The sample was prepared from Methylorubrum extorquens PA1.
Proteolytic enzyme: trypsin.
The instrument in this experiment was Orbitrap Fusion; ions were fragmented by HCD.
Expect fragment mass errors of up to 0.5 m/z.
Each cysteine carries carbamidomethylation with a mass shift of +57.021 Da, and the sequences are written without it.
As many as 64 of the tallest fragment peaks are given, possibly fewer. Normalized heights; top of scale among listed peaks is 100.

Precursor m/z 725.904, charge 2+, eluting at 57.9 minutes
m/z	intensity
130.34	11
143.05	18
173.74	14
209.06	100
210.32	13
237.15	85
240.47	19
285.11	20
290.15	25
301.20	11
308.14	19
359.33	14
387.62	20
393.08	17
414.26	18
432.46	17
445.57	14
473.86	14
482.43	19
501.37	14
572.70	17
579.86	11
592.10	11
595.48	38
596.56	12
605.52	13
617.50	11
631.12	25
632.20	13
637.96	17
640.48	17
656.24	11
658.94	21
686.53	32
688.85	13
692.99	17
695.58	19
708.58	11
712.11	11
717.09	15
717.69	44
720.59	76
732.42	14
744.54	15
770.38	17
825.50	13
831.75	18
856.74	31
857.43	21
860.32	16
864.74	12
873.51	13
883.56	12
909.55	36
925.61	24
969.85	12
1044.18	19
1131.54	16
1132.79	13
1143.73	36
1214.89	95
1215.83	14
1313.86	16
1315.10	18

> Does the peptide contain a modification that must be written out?
Modifications to report: none.

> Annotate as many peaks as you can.
414.26	y4
640.48	y6
856.74	y8
969.85	y9
1143.73	y11
572.70	y11^2
1214.89	y12
1313.86	y13
237.15	b2
308.14	b3
482.43	b5
595.48	b6
290.15	b3-H2O
209.06	a2
717.09	prec-H2O^2
596.56	b6 13C
1215.83	y12 13C

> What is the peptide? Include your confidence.
#1 HVASSLSEILAAPR [firm]

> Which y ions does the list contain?
y4, y6, y8, y9, y11, y12 and y13.

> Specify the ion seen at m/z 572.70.
Peak at m/z 572.70, assigned y11^2: the last 11 residues (SSLSEILAAPR), charge 2+.